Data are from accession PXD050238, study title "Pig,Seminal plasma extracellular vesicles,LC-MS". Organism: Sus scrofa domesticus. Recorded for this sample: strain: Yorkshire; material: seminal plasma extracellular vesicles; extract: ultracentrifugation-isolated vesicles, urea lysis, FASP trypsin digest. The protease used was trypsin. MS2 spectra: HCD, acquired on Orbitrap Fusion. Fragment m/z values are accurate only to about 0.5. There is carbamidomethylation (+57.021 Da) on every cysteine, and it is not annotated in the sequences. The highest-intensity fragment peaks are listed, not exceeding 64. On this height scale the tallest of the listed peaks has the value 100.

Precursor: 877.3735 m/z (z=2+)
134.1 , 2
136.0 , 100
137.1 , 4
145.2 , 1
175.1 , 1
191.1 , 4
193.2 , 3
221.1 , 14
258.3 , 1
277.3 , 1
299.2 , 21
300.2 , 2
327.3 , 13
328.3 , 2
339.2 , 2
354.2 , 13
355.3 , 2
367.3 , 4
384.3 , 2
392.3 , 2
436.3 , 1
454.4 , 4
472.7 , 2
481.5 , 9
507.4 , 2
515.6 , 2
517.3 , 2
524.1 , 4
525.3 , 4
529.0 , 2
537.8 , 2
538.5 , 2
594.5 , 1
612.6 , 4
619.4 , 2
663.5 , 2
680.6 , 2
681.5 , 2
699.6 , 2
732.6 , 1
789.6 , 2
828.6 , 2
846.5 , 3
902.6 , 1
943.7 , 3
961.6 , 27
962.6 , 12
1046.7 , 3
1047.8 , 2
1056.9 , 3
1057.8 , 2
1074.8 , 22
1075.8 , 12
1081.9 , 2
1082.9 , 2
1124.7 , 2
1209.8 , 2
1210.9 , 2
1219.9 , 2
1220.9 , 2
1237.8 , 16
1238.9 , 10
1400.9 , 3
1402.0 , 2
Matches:
#1 TAGHSASSFDIYYYGD [99%]
Modifications: none; Monoisotopic mass: 1752.7267 Da; Backbone bonds with an ion: 10 of 15; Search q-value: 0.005; Neutral mass: 1752.732 Da; Cleavage: one end was not made by the enzyme; Order taken from the database: T1-H4, S8-F9, G15-D16
Assigned peaks:
134.1 , 2 (?)
136.0 , 100 (immonium Y)
137.1 , 4 (?)
145.2 , 1 (?)
175.1 , 1 (?)
191.1 , 4 (y2+)
193.2 , 3 (?)
221.1 , 14 (?)
258.3 , 1 (?)
277.3 , 1 (?)
299.2 , 21 (?)
300.2 , 2 (?)
327.3 , 13 (?)
328.3 , 2 (?)
339.2 , 2 (a4+)
354.2 , 13 (y3+)
355.3 , 2 (y3+ 13C)
367.3 , 4 (b4+)
384.3 , 2 (?)
392.3 , 2 (?)
436.3 , 1 (?)
454.4 , 4 (b5+)
472.7 , 2 (?)
481.5 , 9 (b10++)
507.4 , 2 (b6-H2O+)
515.6 , 2 (?)
517.3 , 2 (?)
524.1 , 4 (?)
525.3 , 4 (b6+)
529.0 , 2 (?)
537.8 , 2 (?)
538.5 , 2 (?)
594.5 , 1 (?)
612.6 , 4 (b7+)
619.4 , 2 (?)
663.5 , 2 (?)
680.6 , 2 (?)
681.5 , 2 (b8-H2O+)
699.6 , 2 (?)
732.6 , 1 (?)
789.6 , 2 (?)
828.6 , 2 (?)
846.5 , 3 (b9+)
902.6 , 1 (?)
943.7 , 3 (b10-H2O+)
961.6 , 27 (b10+)
962.6 , 12 (b10+ 13C)
1046.7 , 3 (a11+)
1047.8 , 2 (?)
1056.9 , 3 (?)
1057.8 , 2 (?)
1074.8 , 22 (b11+)
1075.8 , 12 (b11+ 13C)
1081.9 , 2 (?)
1082.9 , 2 (?)
1124.7 , 2 (y9-H2O+)
1209.8 , 2 (a12+)
1210.9 , 2 (?)
1219.9 , 2 (b12-H2O+)
1220.9 , 2 (b12-H2O+ 13C)
1237.8 , 16 (b12+)
1238.9 , 10 (b12+ 13C)
1400.9 , 3 (b13+)
1402.0 , 2 (b13+ 13C)